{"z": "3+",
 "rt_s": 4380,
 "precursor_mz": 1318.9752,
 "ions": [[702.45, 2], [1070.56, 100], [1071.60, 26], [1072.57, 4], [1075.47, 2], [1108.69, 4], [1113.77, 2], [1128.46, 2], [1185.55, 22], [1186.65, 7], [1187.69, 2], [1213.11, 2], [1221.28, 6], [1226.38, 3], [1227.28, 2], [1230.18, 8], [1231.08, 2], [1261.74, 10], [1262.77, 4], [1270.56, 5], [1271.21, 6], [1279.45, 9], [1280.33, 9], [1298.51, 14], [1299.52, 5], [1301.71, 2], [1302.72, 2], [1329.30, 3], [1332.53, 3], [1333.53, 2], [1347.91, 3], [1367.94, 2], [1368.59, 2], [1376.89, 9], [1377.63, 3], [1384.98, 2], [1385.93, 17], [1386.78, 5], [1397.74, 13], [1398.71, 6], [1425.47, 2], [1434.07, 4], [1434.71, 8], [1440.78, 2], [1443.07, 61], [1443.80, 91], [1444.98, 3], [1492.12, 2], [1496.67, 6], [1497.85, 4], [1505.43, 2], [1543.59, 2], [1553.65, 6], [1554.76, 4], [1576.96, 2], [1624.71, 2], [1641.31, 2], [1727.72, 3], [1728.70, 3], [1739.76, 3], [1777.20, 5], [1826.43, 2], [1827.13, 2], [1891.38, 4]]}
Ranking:
1. NTTSVQATGSKGEAPLWNEEDGWVVLDPPSDTAVVER [very strong]
Chemical formula: C171H264N46O62
Theoretical neutral mass: 3953.8919 Da
Share of listed intensity explained: 63%
Bond coverage: 10 of 36
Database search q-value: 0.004
Neutral mass: 3953.904 Da
Cleavage: one end was not made by the enzyme
Explained peaks: y10 = 1070.56, y10 isotope = 1071.60, b21(2+) = 1108.69, y11 = 1185.55, y11 isotope = 1186.65, b23(2+) = 1230.18, b13 = 1261.74, b13 isotope = 1262.77, b24-H2O(2+) = 1270.56, b24(2+) = 1279.45, y12 = 1298.51, y12 isotope = 1299.52, b25(2+) = 1329.30, b14 = 1332.53, b14 isotope = 1333.53, y24(2+) = 1347.91, b26-H2O(2+) = 1376.89, b26(2+) = 1385.93, y13 = 1397.74, y13 isotope = 1398.71, y26(2+) = 1440.78, b27(2+) = 1443.07, y14 = 1496.67, y14 isotope = 1497.85, y16 = 1739.76, b35(2+) = 1826.43

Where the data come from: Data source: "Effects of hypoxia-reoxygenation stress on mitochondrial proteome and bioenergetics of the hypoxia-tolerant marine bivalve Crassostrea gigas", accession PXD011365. Sample: Magallana gigas. Experimental condition: material: gill mitochondria. Digestion of the proteins employed trypsin. Frag. method: CID. Low-resolution MS/MS; allow 0.5 m/z on fragment masses.